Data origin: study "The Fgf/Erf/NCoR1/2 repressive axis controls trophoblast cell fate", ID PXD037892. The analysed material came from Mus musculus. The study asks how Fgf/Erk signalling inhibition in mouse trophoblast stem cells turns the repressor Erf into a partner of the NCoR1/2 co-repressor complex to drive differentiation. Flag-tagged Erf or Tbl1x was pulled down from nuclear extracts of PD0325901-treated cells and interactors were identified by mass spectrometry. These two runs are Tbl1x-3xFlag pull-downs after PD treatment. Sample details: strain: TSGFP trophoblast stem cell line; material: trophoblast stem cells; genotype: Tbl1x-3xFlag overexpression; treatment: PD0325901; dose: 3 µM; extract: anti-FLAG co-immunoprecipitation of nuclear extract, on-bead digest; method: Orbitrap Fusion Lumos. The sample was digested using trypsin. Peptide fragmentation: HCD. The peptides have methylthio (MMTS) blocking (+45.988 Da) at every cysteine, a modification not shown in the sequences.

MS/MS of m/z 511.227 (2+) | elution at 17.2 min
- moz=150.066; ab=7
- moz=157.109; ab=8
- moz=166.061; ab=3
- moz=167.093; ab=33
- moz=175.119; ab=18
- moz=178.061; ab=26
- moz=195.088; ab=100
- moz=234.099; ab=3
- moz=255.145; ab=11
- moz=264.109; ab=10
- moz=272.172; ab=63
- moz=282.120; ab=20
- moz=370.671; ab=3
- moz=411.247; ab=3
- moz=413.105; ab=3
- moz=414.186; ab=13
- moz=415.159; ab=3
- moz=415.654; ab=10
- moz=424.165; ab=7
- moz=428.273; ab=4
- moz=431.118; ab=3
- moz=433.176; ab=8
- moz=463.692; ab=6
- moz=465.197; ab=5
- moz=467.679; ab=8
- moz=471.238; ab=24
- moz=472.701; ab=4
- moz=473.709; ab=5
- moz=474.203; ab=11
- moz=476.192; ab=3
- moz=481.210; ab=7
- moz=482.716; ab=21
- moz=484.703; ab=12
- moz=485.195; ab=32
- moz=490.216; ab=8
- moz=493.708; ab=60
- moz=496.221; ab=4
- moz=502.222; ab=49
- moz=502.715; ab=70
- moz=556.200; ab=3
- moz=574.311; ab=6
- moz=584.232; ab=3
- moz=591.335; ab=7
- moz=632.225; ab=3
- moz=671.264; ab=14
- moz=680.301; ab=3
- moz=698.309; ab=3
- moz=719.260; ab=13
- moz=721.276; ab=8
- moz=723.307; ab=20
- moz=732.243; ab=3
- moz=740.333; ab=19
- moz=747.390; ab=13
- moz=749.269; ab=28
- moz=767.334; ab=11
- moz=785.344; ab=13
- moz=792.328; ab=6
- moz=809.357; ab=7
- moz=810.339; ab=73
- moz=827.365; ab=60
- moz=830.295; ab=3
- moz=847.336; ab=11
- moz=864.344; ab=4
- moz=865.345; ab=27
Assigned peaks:
175.119	y1 +R
272.172	y2 +P
428.273	y3 +R
591.335	y4 +Y
740.333	y5 +C
370.671	y5²⁺
827.365	y6 +S
414.186	y6²⁺
482.716	y7²⁺ +H
195.088	b2 +GH
282.120	b3 +S
431.118	b4 +C
847.336	b7 +YRP
157.109	y1-H2O
255.145	y2-NH3
411.247	y3-NH3
574.311	y4-NH3
723.307	y5-NH3
809.357	y6-H2O
810.339	y6-NH3
473.709	y7-H2O²⁺
474.203	y7-NH3²⁺
264.109	b3-H2O
413.105	b4-H2O
415.654	b7-NH3²⁺
167.093	a2
502.222	precursor-H2O²⁺
502.715	precursor-NH3²⁺
556.200	internal-SCYR
Ranking: {"GHSCYRPR": "firm"}
Molecular formula: C41H64N16O11S2
Calculated mass: 1020.4382 Da
Explained intensity: 63%
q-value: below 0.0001
Source protein: Small ribosomal subunit protein eS6 (Rps6, P62754)
Precursor neutral mass: 1020.439 Da
Order not shown by the fragments: none